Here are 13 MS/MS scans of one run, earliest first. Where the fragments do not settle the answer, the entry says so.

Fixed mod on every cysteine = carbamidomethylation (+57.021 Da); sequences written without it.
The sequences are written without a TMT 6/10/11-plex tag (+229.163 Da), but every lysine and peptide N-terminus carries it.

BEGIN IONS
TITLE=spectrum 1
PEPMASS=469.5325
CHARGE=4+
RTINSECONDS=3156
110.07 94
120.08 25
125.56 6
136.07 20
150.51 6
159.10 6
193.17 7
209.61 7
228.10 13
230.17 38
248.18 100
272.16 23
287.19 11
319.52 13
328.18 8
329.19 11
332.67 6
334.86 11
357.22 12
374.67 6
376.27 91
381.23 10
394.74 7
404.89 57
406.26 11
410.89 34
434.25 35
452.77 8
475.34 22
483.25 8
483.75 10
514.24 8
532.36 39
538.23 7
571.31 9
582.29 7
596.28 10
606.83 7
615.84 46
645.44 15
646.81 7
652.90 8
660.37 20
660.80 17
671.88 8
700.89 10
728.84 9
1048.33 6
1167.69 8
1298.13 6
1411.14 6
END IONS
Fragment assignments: nothing assigned
Best hit: unidentified

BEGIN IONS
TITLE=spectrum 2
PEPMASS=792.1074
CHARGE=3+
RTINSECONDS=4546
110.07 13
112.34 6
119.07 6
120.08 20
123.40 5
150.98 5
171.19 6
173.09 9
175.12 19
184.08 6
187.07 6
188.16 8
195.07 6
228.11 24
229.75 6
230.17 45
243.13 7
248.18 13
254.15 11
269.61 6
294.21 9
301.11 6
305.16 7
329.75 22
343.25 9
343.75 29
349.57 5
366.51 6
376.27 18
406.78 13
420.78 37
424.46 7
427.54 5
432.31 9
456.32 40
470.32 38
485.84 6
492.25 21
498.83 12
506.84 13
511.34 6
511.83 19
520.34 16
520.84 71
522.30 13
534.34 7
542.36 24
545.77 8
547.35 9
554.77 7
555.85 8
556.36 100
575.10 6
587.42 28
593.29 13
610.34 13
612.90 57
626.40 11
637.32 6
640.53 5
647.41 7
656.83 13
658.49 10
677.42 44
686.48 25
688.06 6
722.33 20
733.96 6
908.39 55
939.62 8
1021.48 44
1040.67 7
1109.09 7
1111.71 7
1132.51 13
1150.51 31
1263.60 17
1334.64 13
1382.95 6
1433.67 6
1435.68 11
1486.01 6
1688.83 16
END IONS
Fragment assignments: nothing assigned
Best hit: unassigned

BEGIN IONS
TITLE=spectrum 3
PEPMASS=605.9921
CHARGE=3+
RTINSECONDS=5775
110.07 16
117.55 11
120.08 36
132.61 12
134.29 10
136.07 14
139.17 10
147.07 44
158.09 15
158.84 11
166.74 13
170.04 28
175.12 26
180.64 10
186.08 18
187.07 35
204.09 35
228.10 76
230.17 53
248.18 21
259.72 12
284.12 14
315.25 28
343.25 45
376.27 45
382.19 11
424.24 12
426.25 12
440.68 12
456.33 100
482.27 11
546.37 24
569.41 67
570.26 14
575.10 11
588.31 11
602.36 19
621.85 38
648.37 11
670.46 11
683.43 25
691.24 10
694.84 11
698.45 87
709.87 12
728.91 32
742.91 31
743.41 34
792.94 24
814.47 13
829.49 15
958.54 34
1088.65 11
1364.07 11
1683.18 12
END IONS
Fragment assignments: nothing assigned
Best hit: unknown

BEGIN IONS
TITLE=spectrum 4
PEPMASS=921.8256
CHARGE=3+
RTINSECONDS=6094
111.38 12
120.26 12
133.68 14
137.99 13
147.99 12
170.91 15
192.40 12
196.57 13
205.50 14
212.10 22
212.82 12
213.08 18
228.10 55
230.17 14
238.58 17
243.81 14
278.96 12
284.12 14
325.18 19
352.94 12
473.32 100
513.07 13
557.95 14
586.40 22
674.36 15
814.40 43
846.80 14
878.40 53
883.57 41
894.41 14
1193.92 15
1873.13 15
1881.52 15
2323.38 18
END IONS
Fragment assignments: 473.32 [y2 +PK]; 586.40 [y3 +L]; 883.57 [y6 +PSI]; 878.40 [b6]
Best hit: VASM[+15.9949]EDPGQAPDLPNLPSILPK (0.60)

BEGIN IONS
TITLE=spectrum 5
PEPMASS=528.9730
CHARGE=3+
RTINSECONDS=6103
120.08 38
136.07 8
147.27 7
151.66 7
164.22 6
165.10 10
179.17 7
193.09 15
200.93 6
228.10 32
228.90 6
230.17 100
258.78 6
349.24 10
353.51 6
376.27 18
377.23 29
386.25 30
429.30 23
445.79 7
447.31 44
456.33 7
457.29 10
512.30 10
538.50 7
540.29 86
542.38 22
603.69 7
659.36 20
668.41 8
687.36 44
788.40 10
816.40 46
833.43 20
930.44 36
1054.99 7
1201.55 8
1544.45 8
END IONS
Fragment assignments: nothing assigned
Best hit: no reliable match

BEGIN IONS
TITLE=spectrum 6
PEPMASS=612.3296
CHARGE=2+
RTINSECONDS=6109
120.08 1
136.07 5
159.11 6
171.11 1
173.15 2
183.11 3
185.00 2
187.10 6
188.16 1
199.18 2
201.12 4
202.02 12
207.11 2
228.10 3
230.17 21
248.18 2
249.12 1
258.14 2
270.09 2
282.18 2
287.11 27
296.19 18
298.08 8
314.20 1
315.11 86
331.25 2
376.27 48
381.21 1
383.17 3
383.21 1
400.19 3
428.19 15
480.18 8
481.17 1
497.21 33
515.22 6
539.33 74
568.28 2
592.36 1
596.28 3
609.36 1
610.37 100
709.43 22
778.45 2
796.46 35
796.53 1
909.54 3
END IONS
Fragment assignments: nothing assigned
Best hit: not identified

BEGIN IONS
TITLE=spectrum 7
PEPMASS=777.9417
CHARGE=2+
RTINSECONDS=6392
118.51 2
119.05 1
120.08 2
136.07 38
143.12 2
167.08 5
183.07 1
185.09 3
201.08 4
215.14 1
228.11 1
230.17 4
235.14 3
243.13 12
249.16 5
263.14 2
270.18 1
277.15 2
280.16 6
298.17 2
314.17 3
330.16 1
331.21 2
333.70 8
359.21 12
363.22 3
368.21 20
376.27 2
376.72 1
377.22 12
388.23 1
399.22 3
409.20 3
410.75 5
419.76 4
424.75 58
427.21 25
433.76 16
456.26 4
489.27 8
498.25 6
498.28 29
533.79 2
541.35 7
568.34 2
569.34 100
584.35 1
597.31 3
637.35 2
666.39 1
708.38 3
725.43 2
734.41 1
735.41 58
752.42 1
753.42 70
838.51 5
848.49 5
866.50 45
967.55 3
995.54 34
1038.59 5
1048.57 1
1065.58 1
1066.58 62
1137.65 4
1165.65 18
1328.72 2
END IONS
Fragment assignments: nothing assigned
Best hit: no peptide assigned

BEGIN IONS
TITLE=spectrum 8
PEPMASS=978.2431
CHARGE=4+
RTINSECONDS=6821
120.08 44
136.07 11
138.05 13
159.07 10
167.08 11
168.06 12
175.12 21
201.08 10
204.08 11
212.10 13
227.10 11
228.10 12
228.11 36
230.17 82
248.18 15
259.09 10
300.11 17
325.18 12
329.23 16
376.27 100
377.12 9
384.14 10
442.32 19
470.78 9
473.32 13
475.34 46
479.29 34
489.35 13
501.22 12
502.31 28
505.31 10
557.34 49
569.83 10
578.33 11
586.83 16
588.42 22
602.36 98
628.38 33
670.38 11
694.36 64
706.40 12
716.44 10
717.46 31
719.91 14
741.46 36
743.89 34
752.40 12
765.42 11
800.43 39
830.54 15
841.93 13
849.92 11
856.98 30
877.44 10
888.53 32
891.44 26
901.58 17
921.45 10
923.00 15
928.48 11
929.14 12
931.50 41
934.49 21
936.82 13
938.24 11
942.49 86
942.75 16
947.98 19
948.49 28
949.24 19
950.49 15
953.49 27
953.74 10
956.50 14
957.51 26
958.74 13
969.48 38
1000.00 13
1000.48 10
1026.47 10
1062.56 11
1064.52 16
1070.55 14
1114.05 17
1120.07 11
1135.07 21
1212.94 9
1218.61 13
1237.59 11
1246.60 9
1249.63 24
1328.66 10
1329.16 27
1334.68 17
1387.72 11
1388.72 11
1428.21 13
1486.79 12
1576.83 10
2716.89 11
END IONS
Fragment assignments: nothing assigned
Best hit: no reliable match

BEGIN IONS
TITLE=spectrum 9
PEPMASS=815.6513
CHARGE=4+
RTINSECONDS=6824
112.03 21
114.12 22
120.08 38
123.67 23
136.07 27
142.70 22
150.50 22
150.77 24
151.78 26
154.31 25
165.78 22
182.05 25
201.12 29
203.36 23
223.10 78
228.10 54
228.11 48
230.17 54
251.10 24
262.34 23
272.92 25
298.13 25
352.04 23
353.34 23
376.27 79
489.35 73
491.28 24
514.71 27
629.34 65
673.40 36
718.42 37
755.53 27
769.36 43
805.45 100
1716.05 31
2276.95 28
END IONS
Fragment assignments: nothing assigned
Best hit: not identified

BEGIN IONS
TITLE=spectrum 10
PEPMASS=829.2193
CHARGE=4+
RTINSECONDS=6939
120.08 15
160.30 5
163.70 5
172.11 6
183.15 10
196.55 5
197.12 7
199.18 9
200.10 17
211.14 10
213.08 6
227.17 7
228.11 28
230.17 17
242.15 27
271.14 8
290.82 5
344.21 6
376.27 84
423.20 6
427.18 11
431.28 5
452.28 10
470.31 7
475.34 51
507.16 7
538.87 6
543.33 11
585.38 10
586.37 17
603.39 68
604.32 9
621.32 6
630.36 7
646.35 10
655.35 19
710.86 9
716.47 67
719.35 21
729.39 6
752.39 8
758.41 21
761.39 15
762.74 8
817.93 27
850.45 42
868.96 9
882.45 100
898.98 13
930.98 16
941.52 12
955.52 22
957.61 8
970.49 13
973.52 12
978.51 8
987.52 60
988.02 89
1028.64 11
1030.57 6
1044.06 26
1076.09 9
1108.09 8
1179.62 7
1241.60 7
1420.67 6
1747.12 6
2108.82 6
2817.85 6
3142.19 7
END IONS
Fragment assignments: nothing assigned
Best hit: no reliable match

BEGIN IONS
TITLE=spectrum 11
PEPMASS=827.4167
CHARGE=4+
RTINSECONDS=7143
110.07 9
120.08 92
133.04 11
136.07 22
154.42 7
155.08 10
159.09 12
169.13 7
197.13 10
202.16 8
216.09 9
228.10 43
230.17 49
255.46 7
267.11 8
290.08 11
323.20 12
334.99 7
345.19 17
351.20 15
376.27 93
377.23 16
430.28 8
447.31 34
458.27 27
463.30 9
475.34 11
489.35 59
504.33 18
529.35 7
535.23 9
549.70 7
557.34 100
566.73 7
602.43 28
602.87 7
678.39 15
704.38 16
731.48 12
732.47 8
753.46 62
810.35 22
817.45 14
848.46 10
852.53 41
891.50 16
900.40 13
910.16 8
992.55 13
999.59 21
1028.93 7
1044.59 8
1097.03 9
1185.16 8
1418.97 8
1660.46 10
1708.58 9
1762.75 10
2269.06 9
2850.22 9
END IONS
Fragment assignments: nothing assigned
Best hit: none found

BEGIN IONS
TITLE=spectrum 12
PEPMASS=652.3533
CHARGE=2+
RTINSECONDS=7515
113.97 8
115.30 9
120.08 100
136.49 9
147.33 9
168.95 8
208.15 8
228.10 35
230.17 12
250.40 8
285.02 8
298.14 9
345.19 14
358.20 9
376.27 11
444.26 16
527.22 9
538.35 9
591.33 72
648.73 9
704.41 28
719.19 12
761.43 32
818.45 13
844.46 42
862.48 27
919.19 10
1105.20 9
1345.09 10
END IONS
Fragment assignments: nothing assigned
Best hit: unassigned

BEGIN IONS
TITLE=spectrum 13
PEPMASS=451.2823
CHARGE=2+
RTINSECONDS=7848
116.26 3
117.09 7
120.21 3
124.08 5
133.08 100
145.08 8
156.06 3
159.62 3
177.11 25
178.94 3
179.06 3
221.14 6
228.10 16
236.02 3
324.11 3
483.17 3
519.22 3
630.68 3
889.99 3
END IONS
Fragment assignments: nothing assigned
Best hit: no confident match

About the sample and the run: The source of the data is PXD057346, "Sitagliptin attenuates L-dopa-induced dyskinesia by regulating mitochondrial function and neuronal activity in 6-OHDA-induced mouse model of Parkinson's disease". Taxonomy: Mus musculus. Enzyme: trypsin. Note that the data were acquired on Orbitrap Exploris 240 with HCD fragmentation.